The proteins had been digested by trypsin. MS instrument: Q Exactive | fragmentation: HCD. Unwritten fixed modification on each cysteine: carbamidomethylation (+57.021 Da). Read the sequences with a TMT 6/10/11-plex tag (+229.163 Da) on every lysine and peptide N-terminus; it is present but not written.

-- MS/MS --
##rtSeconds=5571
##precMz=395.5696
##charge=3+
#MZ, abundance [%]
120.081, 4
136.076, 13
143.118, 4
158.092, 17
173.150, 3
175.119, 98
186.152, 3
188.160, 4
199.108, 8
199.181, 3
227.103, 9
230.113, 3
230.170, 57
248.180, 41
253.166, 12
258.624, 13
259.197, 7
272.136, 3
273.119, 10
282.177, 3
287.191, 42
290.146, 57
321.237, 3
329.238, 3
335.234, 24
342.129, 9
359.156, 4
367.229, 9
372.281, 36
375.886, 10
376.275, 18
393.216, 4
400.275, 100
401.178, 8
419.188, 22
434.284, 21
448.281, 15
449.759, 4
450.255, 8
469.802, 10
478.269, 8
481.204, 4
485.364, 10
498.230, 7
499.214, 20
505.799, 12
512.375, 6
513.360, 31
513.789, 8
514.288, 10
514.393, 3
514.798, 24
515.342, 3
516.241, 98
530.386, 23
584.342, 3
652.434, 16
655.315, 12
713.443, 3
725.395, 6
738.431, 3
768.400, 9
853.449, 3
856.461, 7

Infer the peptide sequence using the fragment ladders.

The precursor, m/z 395.5696 with charge state 3+, has neutral mass 1183.687 Da.

y series (read from the C-terminus; start 19.018, water plus a proton):
y1 175.119: +156.101 = R
y2 290.146: +115.027 = D
y3 419.188: +129.042 = E
y4 516.241: +97.053 = P
The gap from the last y ion to the whole peptide (MH+) is 668.45, which corresponds to unidentified residues

b series, read from the N-terminus, beginning at a proton (1.007):
b1 287.191: +286.184 = G with the terminal +229.16
b2 400.275: +113.084 = L/I
b3 513.360: +113.085 = L/I

The complement of y 516.241 lies 156.10 from b 513.360: R

GLLRPEDR matches; calculated mass 1183.688 Da. The masses do not tell L from I, so that choice is not read from the ladders.

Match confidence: firm, 99%
Peak labels: 400.275 [b2] | 175.119 [y1] | 516.241 [y4] | 290.146 [y2] | 230.170 [intact tag] | 287.191 [b1] | 372.281 [a2] | 513.360 [b3] | 335.234 [b4(2+)] | 419.188 [y3] | 499.214 [y4-NH3] | 158.092 [y1-NH3] | 652.434 [b4-NH3] | 448.281 [b6(2+)] | 258.624 [y4(2+)] | 505.799 [b7(2+)] | 655.315 [y5-NH3] | 485.364 [a3] | 273.119 [y2-NH3] | 768.400 [y6-NH3] | 227.103 [internal PE] | 342.129 [internal PED] | 401.178 [y3-H2O] | 199.108 [internal PE-CO] | 498.230 [y4-H2O] | 259.197 [a1] | 449.759 [y7(2+)] | 393.216 [y6(2+)] | 272.136 [y2-H2O]